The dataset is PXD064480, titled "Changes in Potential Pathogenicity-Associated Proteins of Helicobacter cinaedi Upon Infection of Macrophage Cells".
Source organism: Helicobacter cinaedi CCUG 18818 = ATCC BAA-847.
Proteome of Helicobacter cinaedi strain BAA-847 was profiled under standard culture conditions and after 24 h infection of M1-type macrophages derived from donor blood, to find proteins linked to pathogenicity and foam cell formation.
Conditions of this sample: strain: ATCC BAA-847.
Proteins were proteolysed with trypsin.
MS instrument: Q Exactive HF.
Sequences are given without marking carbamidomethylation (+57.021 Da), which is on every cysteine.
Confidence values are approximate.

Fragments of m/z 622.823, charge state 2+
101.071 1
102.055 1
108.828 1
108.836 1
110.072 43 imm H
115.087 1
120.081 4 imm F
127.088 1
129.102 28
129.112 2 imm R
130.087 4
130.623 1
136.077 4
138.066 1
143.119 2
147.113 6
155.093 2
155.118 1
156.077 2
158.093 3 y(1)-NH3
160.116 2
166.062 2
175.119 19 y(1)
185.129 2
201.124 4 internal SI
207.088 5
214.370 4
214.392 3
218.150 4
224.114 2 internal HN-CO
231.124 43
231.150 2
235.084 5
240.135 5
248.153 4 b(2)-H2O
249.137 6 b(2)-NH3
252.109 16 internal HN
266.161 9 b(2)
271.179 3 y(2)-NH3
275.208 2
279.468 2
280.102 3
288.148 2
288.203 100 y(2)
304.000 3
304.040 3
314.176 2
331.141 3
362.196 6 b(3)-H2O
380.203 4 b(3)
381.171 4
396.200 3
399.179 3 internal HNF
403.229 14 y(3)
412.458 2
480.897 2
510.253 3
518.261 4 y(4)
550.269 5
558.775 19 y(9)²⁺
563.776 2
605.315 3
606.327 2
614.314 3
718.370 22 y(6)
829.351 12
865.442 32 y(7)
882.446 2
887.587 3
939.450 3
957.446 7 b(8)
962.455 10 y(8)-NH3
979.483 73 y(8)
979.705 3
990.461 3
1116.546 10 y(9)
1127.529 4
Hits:
1. KHNFSIDDLR	99%
Chemical formula: C54H85N17O17
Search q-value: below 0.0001
Taxon: Helicobacter cinaedi
Order not shown by the fragments: S5-I6